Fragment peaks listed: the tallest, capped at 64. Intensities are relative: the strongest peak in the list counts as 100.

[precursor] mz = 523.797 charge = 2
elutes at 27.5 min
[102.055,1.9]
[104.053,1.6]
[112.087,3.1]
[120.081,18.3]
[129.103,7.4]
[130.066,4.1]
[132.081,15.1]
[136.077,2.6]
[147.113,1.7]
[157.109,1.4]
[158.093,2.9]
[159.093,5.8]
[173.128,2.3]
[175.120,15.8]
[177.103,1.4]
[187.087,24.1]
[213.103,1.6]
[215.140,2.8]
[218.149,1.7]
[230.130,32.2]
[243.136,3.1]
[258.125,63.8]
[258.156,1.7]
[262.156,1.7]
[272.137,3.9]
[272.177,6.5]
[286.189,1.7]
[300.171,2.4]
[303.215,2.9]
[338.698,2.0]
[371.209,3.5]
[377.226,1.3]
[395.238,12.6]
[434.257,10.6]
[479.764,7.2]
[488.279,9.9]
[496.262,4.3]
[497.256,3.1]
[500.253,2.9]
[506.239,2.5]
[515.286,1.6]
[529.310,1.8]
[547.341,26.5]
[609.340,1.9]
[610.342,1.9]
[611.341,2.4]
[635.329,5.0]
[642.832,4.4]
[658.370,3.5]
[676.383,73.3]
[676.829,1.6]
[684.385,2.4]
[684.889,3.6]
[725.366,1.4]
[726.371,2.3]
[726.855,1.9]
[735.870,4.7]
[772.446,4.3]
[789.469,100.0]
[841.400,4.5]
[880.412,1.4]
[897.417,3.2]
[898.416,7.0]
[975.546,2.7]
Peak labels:
  175.12 y1
  303.22 y2
  434.26 y3
  547.34 y4
  676.38 y5
  338.70 y5^2+
  789.47 y6
  395.24 y6^2+
  975.55 y7
  488.28 y7^2+
  258.13 b2
  371.21 b3
  500.25 b4
  157.11 y1-H2O
  158.09 y1-NH3
  286.19 y2-NH3
  658.37 y5-H2O
  772.45 y6-NH3
  479.76 y7-NH3^2+
  726.37 b6-H2O
  230.13 a2
  515.29 prec-NH3^2+
  215.14 int IE-CO
  243.14 int IE
  272.18 int WI-CO
  300.17 int WI
  102.06 imm(E)
  104.05 imm(M)
  112.09 imm(R-NH3)
  159.09 imm(W)
Best match: AWIELMKR
Assignment confidence: 99%
Intensity explained: 74% | Neutral mass: 1045.579 Da | Order taken from the database: none

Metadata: Sampled organism(s): Desulfofundulus sp. TPOSR. Experimental condition: strain: TPOSR (DSM 110707); genome: GCF_011393055.1; material: cells; treatment: lactate (20 mM) as electron donor; time: mid-exponential phase. Proteins were cut into peptides with trypsin. Instrument: Orbitrap Exploris 480, HCD.